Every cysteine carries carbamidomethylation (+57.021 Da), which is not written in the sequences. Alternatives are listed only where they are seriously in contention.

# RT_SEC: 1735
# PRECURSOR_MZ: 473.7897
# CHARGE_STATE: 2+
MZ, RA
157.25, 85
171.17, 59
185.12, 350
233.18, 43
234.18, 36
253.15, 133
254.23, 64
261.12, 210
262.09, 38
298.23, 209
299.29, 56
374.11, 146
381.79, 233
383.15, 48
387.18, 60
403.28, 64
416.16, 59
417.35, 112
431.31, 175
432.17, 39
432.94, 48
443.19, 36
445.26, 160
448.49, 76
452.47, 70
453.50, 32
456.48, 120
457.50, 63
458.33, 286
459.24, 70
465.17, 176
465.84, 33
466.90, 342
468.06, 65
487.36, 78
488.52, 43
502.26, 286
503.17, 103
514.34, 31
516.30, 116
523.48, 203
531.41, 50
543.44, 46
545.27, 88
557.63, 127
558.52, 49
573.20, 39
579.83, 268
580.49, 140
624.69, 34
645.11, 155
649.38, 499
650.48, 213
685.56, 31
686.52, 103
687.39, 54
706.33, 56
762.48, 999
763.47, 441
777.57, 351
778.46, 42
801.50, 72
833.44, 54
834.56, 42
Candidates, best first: {"IALFAGINK": "50%", "LALFAGINK": "50%"}
These differ only by I and L, which have the same mass.
Peaks accounted for under the best match: y2 (261.12) | y3 (374.11) | y4 (431.31) | y5 (502.26) | y6 (649.38) | y7 (762.48) | y7(2+) (381.79) | y8 (833.44) | b2 (185.12) | b3 (298.23) | b4 (445.26) | b5 (516.30) | b7 (686.52) | a2 (157.25) | y4+i (432.17) | y5+i (503.17) | y6+i (650.48) | b7+i (687.39) | y7+i (763.47)

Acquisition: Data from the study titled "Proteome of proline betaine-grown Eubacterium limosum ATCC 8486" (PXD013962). Sample from Eubacterium limosum. The study asks which enzymes let the human gut acetogen Eubacterium limosum demethylate proline betaine to N-methyl proline. Cells grown on defined medium with proline betaine were profiled by proteomics, and the proteomes were compared with lactate-grown cells to find the proline betaine:tetrahydrofolate methyltransferase system. Experimental condition: strain: ATCC 8486; material: cells; medium: defined medium with 50 mM proline betaine; treatment: growth substrate proline betaine. Proteolysis was carried out with trypsin. Instrument: Orbitrap Fusion. MS2 resolution: low (0.5 m/z tolerance).